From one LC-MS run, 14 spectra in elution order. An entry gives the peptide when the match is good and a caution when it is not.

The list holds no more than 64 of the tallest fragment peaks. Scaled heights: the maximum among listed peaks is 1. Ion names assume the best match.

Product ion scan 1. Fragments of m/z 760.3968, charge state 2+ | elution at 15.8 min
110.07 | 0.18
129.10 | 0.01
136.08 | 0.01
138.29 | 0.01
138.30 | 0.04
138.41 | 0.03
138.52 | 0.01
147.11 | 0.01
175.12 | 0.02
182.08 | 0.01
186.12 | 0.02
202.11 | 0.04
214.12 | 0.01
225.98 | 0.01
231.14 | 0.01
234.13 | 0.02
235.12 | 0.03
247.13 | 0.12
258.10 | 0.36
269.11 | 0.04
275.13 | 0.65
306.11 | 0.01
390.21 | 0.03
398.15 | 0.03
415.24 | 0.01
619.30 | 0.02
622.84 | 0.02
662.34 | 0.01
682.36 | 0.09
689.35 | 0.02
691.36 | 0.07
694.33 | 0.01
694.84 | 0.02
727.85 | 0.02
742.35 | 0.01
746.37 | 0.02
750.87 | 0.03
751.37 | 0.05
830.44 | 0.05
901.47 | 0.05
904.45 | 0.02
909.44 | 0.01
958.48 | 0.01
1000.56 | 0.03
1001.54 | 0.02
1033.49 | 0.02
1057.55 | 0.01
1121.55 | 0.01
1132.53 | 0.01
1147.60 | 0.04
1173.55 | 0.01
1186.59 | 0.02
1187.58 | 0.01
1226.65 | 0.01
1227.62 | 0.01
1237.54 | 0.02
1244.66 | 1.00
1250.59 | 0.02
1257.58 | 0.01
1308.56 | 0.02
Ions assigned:
1244.66: y12
275.13: b2
110.07: imm. H
247.13: a2
682.36: y13-H2O(2+)
691.36: y13(2+)
830.44: y8
901.47: y9
1147.60: y11
390.21: y4
235.12: internal HP
1000.56: y10
175.12: y1
1186.59: b11
689.35: b6
622.84: y12(2+)
1227.62: y12-NH3
415.24: internal PFVA
1226.65: y12-H2O
Possible identities:
#1 HHPFVAPTLEGGTR as its M+1 isotope (0.99)
Molecular formula: C68H103N21O19
Bond coverage: 9 of 13
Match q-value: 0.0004

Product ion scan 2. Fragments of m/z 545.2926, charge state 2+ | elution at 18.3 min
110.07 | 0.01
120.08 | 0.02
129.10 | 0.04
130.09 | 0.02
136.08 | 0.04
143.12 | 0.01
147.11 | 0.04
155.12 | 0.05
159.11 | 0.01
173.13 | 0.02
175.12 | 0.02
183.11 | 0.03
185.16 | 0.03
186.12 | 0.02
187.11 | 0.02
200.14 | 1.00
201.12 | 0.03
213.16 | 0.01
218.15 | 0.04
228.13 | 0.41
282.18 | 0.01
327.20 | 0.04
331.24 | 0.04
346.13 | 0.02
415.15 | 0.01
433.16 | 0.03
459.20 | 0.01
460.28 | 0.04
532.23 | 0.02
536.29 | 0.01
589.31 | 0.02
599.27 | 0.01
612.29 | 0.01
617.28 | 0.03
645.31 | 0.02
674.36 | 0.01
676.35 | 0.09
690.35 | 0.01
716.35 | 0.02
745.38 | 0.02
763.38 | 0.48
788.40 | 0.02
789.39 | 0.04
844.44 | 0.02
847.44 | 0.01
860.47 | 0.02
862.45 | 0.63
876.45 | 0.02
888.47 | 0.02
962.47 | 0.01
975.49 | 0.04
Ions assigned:
200.14: a2
862.45: y8
763.38: y7
228.13: b2
676.35: y6
331.24: y3
147.11: y1
327.20: b3
129.10: y1-H2O
218.15: y2
460.28: y4
433.16: internal SSEE
185.16: internal LV-CO
201.12: y2-NH3
844.44: y8-H2O
346.13: internal SEE
745.38: y7-H2O
187.11: internal VS
130.09: y1-NH3
536.29: prec-H2O(2+)
612.29: b6-H2O
159.11: internal VS-CO
213.16: internal LV
Possible identities:
#1 [Carbamidomethyl]-GLVSSEELAK (0.70)
#2 something unlisted (0.30)

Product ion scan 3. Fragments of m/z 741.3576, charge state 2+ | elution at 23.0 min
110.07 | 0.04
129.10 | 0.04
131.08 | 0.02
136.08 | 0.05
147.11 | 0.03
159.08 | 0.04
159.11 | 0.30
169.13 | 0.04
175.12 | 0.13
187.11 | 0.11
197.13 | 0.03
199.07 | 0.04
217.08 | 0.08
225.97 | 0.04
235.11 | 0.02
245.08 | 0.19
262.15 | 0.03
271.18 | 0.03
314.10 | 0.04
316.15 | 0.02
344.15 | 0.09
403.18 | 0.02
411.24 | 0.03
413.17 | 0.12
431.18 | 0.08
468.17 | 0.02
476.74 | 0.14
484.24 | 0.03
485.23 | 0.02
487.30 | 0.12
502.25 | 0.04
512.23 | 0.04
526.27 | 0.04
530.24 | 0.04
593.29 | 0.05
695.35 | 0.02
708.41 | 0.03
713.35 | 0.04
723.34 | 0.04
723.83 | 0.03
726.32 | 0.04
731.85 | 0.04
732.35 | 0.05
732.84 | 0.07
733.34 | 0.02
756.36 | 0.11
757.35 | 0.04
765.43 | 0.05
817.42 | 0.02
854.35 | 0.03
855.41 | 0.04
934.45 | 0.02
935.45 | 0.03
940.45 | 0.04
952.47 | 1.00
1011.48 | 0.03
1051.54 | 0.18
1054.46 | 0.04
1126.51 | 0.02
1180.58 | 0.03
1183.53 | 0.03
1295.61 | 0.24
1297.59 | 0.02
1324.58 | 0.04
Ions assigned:
952.47: y8
159.11: a2
1295.61: y11
245.08: internal N[Deamidated]E
1051.54: y9
476.74: y8(2+)
175.12: y1
413.17: b4-H2O
756.36: y6
187.11: b2
344.15: internal VN[Deamidated]E
431.18: b4
217.08: internal ES
732.84: prec-NH3(2+)
136.08: imm. Y
732.35: prec-H2O(2+)
593.29: y5
855.41: y7
530.24: b5
199.07: internal ES-H2O
512.23: b5-H2O
169.13: internal VP-CO
526.27: y9(2+)
502.25: a5
197.13: internal VP
262.15: y2
1180.58: y10
935.45: y8-NH3
403.18: a4
Possible identities:
#1 SVN[Deamidated]EVPVYTTESR (0.99)
Molecular formula: C63H100N16O25
Bond coverage: 9 of 12
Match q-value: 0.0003

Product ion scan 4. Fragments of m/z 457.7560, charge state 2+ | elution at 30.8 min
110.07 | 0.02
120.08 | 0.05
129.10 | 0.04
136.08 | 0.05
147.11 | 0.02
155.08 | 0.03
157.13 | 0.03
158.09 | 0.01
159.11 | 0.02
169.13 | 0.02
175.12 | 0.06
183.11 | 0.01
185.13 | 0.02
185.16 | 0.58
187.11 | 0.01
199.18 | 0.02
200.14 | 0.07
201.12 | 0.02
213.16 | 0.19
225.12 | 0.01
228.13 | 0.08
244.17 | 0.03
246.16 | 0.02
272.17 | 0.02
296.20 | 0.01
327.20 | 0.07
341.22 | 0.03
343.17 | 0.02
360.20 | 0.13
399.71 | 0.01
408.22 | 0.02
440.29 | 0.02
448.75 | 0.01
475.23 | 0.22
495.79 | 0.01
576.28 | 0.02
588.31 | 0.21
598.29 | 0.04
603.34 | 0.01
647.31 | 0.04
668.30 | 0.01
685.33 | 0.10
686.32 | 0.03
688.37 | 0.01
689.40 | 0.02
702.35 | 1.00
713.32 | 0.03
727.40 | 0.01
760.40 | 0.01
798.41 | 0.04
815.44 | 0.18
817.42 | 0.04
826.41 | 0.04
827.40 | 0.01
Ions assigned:
702.35: y6
185.16: a2
475.23: y4
588.31: y5
213.16: b2
815.44: y7
360.20: y3
685.33: y6-NH3
228.13: internal LN
200.14: internal LN-CO
327.20: b3
175.12: y1
798.41: y7-NH3
341.22: internal LNI
246.16: y2
440.29: b4
343.17: y3-NH3
408.22: y7(2+)
158.09: y1-NH3
399.71: y7-NH3(2+)
448.75: prec-H2O(2+)
Possible identities:
#1 VLNIDNAR (0.99)
Molecular formula: C38H67N13O13
Bond coverage: 7 of 7
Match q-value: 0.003

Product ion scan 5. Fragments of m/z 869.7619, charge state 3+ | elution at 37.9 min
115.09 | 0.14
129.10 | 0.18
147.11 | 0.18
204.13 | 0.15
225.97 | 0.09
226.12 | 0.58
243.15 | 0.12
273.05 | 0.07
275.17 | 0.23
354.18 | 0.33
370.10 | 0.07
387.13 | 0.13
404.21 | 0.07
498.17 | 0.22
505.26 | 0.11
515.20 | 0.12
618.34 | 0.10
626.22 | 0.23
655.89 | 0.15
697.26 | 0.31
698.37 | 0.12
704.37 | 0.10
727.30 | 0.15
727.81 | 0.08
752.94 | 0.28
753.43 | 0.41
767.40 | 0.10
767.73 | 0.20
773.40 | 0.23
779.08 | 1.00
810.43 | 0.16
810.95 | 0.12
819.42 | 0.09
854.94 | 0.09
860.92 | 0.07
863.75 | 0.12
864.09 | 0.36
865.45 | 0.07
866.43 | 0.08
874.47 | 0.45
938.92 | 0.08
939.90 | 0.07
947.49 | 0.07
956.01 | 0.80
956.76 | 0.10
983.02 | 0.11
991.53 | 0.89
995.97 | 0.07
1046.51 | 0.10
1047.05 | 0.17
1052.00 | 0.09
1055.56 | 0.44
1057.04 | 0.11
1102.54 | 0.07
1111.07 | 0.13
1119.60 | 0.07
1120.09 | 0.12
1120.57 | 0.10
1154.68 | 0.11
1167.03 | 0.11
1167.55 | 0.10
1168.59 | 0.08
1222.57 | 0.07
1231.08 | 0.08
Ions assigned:
779.08: y21(3+)
991.53: y18(2+)
956.01: y17(2+)
226.12: internal PQ
874.47: y16(2+)
1055.56: y19(2+)
864.09: prec-NH3(3+)
354.18: internal PQQ
697.26: b6
752.94: y14(2+)
626.22: b5
275.17: y3
498.17: b4
129.10: y1-H2O
147.11: y1
1047.05: y19-NH3(2+)
810.43: y15(2+)
727.30: b12(2+)
655.89: y12(2+)
204.13: y2
1111.07: y20-NH3(2+)
863.75: prec-H2O(3+)
1154.68: y11
505.26: y5
983.02: y18-NH3(2+)
1167.03: b20(2+)
618.34: y6
1052.00: b18(2+)
938.92: b16(2+)
1231.08: b22(2+)
947.49: y17-NH3(2+)
1119.60: y20(2+)
370.10: b3
1222.57: b22-NH3(2+)
1102.54: b19(2+)
273.05: b2
404.21: y4
Possible identities:
#1 C[Pyro-carbamidomethyl]EPQQAYQDGHRPVQVIITEAGK (0.75)
#2 something unlisted (0.25)

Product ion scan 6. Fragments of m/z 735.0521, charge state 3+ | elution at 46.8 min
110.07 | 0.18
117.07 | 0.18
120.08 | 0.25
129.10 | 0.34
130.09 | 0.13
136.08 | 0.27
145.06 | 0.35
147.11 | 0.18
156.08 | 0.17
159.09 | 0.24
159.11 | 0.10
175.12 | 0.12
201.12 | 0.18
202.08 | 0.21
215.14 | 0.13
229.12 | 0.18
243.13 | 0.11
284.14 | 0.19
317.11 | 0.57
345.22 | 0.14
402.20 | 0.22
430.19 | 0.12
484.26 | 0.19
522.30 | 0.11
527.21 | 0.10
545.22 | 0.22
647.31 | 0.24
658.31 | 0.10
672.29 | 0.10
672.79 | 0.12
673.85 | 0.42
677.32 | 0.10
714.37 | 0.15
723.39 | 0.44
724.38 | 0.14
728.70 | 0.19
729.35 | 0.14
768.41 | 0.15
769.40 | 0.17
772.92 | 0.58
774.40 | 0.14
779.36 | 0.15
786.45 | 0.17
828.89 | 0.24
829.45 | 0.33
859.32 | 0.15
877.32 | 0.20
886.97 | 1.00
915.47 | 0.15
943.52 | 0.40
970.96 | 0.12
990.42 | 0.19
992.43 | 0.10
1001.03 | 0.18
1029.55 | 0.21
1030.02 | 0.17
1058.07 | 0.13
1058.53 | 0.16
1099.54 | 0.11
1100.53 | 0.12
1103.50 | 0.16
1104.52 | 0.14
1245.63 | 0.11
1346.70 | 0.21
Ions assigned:
886.97: y16(2+)
772.92: y14(2+)
317.11: b4
723.39: y13(2+)
673.85: y12(2+)
943.52: y17(2+)
145.06: b2
829.45: y15(2+)
545.22: b6
402.20: a5
202.08: b3
1029.55: y19(2+)
1346.70: y12
728.70: prec-H2O(3+)
117.07: a2
201.12: internal VT
229.12: internal DI
1001.03: y18(2+)
786.45: y7
915.47: y8
714.37: y13-H2O(2+)
345.22: y3
215.14: internal EL-CO
1058.07: y20(2+)
175.12: y1
430.19: b5
1245.63: y11
522.30: y9(2+)
243.13: internal EL
658.31: b7
527.21: b6-H2O
Possible identities:
#1 SGGDIDIVVTSDKELNVDAVR as its M+1 isotope (0.99)
Molecular formula: C92H156N26O36
Bond coverage: 15 of 20
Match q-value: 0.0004

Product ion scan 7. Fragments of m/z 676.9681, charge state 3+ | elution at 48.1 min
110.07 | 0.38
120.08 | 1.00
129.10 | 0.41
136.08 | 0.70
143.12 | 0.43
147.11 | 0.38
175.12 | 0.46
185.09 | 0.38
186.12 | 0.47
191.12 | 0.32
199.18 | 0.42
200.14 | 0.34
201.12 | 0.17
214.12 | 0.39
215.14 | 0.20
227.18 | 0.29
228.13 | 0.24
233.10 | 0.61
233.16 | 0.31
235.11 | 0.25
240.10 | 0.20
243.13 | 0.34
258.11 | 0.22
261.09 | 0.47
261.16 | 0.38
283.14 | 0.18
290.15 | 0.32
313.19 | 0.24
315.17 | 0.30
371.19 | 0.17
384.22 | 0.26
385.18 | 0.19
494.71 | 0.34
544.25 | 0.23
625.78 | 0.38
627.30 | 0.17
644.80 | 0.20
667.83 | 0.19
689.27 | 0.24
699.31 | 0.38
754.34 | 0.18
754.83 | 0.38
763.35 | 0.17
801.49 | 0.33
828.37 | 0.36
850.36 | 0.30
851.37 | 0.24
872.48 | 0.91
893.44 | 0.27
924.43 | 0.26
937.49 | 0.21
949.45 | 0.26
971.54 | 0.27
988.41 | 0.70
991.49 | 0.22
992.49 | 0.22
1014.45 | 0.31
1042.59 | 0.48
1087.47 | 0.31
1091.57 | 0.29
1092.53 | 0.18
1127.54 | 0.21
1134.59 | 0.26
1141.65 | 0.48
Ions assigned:
120.08: imm. F
988.41: y8
136.08: imm. Y
233.10: a2
261.09: b2
175.12: y1
699.31: y11(2+)
754.83: y12-NH3(2+)
625.78: y10(2+)
110.07: imm. H
494.71: y8(2+)
290.15: y2
1087.47: y9
689.27: y5
544.25: y9(2+)
754.34: y12-H2O(2+)
763.35: y12(2+)
371.19: internal LEQ
Possible identities:
#1 EMLEQFYVGELHM[Oxidation]DDR as its M+1 isotope (0.98)
Molecular formula: C87H130N22O30S2
Bond coverage: 9 of 15
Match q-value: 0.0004

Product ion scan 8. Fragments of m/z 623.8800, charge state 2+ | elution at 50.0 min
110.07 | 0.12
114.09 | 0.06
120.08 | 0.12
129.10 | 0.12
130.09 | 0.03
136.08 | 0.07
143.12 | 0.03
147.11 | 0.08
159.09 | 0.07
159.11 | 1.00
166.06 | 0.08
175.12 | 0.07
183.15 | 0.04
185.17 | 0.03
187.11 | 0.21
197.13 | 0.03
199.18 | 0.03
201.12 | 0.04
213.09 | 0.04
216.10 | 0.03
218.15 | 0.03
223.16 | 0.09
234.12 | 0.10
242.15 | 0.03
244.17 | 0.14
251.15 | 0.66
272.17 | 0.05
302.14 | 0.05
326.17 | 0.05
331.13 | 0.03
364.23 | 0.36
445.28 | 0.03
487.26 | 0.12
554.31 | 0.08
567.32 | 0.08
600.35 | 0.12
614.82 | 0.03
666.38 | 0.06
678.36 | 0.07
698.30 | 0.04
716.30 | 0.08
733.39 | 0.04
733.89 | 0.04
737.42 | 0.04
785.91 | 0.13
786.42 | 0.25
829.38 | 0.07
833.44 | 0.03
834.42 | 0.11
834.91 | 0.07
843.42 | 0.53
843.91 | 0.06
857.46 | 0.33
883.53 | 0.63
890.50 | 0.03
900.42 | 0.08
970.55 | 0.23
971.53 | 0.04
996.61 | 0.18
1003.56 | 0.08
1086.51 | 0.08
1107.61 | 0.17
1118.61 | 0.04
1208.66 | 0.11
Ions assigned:
251.15: b2
883.53: y8
364.23: b3
996.61: y9
129.10: y1-H2O
110.07: imm. H
223.16: a2
147.11: y1
666.38: internal PDIIQV
326.17: internal IPD
201.12: y2-NH3
130.09: y1-NH3
445.28: y4
218.15: y2
Possible identities:
#1 LHIPDIIQVAK (0.99)
Molecular formula: C58H99N15O15
Bond coverage: 5 of 10
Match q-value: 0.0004

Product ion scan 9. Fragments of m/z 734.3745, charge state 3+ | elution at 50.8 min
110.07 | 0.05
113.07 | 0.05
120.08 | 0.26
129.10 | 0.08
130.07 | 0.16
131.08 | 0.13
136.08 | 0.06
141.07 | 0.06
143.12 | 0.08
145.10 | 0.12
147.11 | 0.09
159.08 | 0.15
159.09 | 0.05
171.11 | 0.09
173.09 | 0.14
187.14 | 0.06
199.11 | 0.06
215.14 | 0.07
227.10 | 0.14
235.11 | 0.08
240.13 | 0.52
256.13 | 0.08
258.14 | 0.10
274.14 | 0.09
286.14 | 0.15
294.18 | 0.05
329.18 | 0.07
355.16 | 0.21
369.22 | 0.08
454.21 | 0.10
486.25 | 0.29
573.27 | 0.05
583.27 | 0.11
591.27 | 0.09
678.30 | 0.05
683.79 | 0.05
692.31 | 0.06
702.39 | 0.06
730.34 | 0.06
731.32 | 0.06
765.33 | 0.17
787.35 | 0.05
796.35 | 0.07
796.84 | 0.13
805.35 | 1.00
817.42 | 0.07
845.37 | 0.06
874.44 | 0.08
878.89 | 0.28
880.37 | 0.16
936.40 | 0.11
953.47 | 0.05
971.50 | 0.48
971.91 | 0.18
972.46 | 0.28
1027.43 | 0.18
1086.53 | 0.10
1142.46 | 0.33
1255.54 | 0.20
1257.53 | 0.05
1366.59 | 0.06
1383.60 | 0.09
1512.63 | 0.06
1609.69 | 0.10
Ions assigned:
971.50: y9
486.25: y9(2+)
120.08: imm. F
173.09: b2
145.10: a2
1086.53: y10
147.11: y1
274.14: b3
129.10: y1-H2O
874.44: y8
256.13: b3-H2O
369.22: b4-H2O
817.42: y7
702.39: y6
110.07: imm. H
Possible identities:
#1 TATLLQDSATLDPGN[Deamidated]GFHTLK (0.90)
Molecular formula: C96H153N25O34
Bond coverage: 8 of 20
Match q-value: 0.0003

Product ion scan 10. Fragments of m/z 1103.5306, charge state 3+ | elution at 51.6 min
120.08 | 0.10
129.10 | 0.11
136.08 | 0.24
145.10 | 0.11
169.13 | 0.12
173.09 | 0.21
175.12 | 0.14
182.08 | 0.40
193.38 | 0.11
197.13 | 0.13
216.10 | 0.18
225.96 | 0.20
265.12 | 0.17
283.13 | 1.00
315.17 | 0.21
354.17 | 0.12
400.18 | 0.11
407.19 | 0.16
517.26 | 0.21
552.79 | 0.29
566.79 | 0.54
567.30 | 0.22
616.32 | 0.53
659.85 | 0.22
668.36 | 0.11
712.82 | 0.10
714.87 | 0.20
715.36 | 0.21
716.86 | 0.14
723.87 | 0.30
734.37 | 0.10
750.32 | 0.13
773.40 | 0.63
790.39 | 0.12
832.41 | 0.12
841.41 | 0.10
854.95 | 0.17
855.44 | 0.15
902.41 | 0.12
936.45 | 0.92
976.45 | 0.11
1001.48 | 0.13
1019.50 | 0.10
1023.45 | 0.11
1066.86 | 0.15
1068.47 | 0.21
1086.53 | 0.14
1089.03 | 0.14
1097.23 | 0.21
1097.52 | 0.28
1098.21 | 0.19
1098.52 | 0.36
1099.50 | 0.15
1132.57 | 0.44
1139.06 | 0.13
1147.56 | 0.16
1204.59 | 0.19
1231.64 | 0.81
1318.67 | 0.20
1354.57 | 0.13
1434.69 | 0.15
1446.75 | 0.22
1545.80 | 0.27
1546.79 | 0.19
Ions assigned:
283.13: y2
936.45: b8
1231.64: b11
773.40: b14(2+)
566.79: b10(2+)
616.32: b11(2+)
1132.57: b10
182.08: y1
723.87: b13(2+)
1097.52: prec-H2O(3+)
1545.80: b14
136.08: imm. Y
659.85: b12(2+)
173.09: internal AT
315.17: internal VSQ
715.36: b13-NH3(2+)
517.26: b9(2+)
714.87: b13-H2O(2+)
1318.67: b12
216.10: internal SQ
265.12: y2-H2O
407.19: y4-H2O
1147.56: b21(2+)
1089.03: b20-H2O(2+)
197.13: internal PV
354.17: y3
169.13: internal PV-CO
400.18: internal DGQV
145.10: internal AT-CO
Possible identities:
#1 IQNIHSDQPVVSQVYADDGQVIM[Oxidation]GSSVAATY (0.90)
Molecular formula: C142H222N38O51S
Bond coverage: 11 of 30
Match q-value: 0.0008

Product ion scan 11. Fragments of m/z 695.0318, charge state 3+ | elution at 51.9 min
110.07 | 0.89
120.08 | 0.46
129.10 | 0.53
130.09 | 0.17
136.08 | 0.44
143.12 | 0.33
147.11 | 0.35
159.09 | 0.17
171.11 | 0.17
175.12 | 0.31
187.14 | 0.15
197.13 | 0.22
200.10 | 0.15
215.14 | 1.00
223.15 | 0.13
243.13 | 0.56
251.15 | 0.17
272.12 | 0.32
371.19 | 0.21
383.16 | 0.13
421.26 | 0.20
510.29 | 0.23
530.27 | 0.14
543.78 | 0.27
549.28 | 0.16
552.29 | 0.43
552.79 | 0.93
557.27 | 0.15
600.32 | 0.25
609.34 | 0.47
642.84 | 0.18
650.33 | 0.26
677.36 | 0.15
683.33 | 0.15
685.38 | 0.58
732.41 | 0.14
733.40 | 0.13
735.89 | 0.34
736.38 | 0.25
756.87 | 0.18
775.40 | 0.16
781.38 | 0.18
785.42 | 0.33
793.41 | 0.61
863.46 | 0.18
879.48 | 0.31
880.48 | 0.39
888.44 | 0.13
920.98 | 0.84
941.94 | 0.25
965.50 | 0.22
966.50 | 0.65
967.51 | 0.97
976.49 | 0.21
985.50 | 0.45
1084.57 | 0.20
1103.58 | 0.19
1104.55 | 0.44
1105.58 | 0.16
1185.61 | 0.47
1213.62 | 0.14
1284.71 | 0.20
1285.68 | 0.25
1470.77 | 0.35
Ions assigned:
215.14: a2
920.98: y16(2+)
793.41: y7
243.13: b2
129.10: y1-H2O
1185.61: y10
985.50: y17(2+)
136.08: imm. Y
147.11: y1
1470.77: y12
735.89: y12(2+)
785.42: y13(2+)
272.12: internal N[Deamidated]GV
510.29: y4
976.49: y17-H2O(2+)
371.19: internal N[Deamidated]GVV
1084.57: y9
642.84: y11(2+)
863.46: y15(2+)
781.38: b7-H2O
159.09: imm. W
130.09: y1-NH3
775.40: y7-H2O
Possible identities:
#1 IEN[Deamidated]GVVWVTYKPADYSLK (0.90)
Molecular formula: C98H147N21O29
Bond coverage: 11 of 17

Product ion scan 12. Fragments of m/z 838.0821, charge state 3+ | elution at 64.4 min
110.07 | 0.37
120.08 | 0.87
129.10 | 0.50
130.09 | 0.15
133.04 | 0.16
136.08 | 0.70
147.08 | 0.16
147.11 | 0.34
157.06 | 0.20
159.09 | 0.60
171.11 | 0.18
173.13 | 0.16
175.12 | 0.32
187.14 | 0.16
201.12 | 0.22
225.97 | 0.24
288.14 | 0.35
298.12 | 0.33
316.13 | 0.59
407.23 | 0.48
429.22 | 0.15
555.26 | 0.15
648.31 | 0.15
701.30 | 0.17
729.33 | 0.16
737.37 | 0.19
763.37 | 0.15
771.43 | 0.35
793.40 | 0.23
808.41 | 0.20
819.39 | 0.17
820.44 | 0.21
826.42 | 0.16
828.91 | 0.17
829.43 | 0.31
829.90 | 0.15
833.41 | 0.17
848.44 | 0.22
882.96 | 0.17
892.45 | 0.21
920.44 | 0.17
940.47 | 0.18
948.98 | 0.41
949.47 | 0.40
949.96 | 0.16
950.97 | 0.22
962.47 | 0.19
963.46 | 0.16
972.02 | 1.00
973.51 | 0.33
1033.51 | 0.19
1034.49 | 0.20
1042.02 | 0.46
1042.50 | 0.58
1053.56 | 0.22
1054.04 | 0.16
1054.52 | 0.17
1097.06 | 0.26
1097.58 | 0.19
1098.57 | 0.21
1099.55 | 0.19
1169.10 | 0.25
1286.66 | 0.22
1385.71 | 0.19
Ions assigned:
120.08: imm. F
136.08: imm. Y
159.09: imm. W
316.13: b2
129.10: y1-H2O
407.23: y3
1042.02: y17(2+)
948.98: y16(2+)
288.14: a2
771.43: y7
147.11: y1
298.12: b2-H2O
1286.66: y11
848.44: y14(2+)
1098.57: y18(2+)
1385.71: y12
1033.51: y17-NH3(2+)
940.47: y16-NH3(2+)
882.96: y15-H2O(2+)
729.33: b5
147.08: y2-NH3(2+)
130.09: y1-NH3
429.22: b3
Possible identities:
#1 EWIWNSFYVEEEKPAPVPYK as its M+1 isotope (0.98)
Molecular formula: C122H167N25O33
Bond coverage: 10 of 19
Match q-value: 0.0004

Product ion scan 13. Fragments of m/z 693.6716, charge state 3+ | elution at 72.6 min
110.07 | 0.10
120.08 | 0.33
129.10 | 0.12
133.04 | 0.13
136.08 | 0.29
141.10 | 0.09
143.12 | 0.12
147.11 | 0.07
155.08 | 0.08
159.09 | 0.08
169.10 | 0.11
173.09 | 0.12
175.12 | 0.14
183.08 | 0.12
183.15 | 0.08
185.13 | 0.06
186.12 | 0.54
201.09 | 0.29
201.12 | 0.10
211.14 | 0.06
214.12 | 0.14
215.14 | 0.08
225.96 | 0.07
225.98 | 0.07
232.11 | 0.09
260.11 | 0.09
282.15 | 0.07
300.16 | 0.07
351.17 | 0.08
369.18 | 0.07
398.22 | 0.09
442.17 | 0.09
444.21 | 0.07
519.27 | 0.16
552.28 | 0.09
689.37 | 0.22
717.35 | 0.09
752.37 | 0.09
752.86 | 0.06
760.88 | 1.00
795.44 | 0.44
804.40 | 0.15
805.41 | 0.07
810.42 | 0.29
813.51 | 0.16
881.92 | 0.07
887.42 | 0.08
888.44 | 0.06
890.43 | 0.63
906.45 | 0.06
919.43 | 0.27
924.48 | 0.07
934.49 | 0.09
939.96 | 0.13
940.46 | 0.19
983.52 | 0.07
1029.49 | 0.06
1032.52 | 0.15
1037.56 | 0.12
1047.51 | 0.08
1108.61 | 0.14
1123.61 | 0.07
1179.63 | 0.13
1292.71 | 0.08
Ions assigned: -
Possible identities: unassigned

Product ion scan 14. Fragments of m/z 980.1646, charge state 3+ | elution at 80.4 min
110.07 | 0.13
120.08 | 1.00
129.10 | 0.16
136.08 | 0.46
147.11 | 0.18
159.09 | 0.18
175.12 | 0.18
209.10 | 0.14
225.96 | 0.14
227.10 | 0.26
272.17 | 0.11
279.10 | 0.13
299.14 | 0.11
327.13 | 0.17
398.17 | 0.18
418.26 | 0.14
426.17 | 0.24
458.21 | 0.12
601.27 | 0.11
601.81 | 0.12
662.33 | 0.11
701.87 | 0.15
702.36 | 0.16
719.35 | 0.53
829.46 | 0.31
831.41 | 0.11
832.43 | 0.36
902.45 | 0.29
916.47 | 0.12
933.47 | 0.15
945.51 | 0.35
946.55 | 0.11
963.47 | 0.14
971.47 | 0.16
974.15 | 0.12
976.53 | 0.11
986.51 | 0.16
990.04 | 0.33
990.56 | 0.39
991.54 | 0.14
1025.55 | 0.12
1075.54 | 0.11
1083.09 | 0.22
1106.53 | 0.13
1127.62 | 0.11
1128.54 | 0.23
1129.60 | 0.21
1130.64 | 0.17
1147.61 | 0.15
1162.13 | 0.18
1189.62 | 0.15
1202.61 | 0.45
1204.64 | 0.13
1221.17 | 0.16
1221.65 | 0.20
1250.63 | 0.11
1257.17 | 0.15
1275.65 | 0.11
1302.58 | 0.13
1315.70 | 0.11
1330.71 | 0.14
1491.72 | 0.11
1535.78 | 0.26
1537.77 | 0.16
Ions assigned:
120.08: imm. F
719.35: y7
136.08: imm. Y
832.43: y8
945.51: y9
990.04: y18(2+)
1535.78: b12
426.17: b3
1083.09: y19(2+)
147.11: y1
398.17: a3
159.09: imm. W
129.10: y1-H2O
1147.61: y20(2+)
701.87: y13(2+)
279.10: b2
974.15: prec-NH3(3+)
458.21: internal PNM[Oxidation]V
662.33: y6
Possible identities:
#1 YDFAFEWPRPLLPNM[Oxidation]VLIGGINC[Carbamidomethyl]AK as its M+1 isotope (0.85)
#2 something unlisted (0.15)
Molecular formula: C137H205N33O35S2
Bond coverage: 11 of 24
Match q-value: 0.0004

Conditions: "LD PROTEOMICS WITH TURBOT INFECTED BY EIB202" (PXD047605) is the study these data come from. The biological material was derived from Scophthalmus maximus. Turbot were injected intraperitoneally with PBS, live Edwardsiella piscicida EIB202, or inactivated EIB202 to test how immune stimulation changes the liver lipid droplet proteome. Liver lipid droplets were isolated 48 hours after injection and analysed by label-free quantitative proteomics. Experimental condition: material: liver lipid droplets; time: 48 hours post-injection; treatment: PBS injection (control). The enzyme used for digestion was trypsin. Setup: Q Exactive HF, HCD.